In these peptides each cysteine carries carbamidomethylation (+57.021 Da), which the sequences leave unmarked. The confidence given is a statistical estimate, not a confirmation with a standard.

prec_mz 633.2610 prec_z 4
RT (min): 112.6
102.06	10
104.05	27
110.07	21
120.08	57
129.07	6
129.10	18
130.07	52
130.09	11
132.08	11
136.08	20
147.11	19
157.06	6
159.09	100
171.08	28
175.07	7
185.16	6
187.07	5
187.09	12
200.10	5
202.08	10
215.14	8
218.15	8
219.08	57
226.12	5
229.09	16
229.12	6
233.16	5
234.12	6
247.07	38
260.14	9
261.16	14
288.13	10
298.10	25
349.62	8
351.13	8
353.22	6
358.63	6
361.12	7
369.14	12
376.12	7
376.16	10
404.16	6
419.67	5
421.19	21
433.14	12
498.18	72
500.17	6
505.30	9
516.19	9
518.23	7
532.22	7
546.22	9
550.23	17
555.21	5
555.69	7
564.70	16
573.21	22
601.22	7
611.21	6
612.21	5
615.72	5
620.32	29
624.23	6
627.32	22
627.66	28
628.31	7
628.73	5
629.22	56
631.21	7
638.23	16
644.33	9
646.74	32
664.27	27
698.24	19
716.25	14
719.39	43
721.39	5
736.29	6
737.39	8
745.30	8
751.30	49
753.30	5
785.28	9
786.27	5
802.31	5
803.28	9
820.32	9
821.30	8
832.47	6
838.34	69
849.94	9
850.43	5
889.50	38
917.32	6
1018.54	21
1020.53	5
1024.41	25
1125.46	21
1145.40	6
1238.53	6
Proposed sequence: HCAEMSSNNNFLTWSSNECNK 99%
Elemental formula: C102H152N32O38S3; Explained intensity: 65%; Protein's organism: Homo sapiens; Neutral mass: 2529.015 Da
Peak assignments: 147.11 -> y1 +K, 261.16 -> y2 +N, 421.19 -> y3 +C, 550.23 -> y4 +E, 664.27 -> y5 +N, 751.30 -> y6 +S, 376.16 -> y6 2+, 838.34 -> y7 +S, 419.67 -> y7 2+, 1024.41 -> y8 +W, 1125.46 -> y9 +T, 298.10 -> b2 +HC, 369.14 -> b3 +A, 498.18 -> b4 +E, 629.22 -> b5 +M, 716.25 -> b6 +S, 358.63 -> b6 2+, 803.28 -> b7 +S, 917.32 -> b8 +N, 516.19 -> b9 2+ +N, 1145.40 -> b10 +N, 573.21 -> b10 2+, 646.74 -> b11 2+ +F, 129.10 -> y1-H2O, 130.09 -> y1-NH3, 404.16 -> y3-NH3, 532.22 -> y4-H2O, 820.32 -> y7-H2O, 821.30 -> y7-NH3, 351.13 -> b3-H2O, 611.21 -> b5-H2O, 698.24 -> b6-H2O, 349.62 -> b6-H2O 2+, 785.28 -> b7-H2O, 564.70 -> b10-NH3 2+, 638.23 -> b11-NH3 2+, 745.30 -> b13-NH3 2+, 601.22 -> a5, 157.06 -> internal-SS-H2O, 175.07 -> internal-SS, 202.08 -> internal-SN, 215.14 -> internal-LT, 219.08 -> internal-MS, 229.09 -> internal-NN, 260.14 -> internal-TW-CO, 288.13 -> internal-TW, 361.12 -> internal-CAE, 102.06 -> imm. E, 104.05 -> imm. M, 110.07 -> imm. H, 120.08 -> imm. F, 159.09 -> imm. W

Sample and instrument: Taxonomy: Homo sapiens. Conditions of this sample: material: colorectal tissue, microdissected cells (FFPE); clinical group: adenoma. Protein cleavage by trypsin. Fragmentation method: HCD.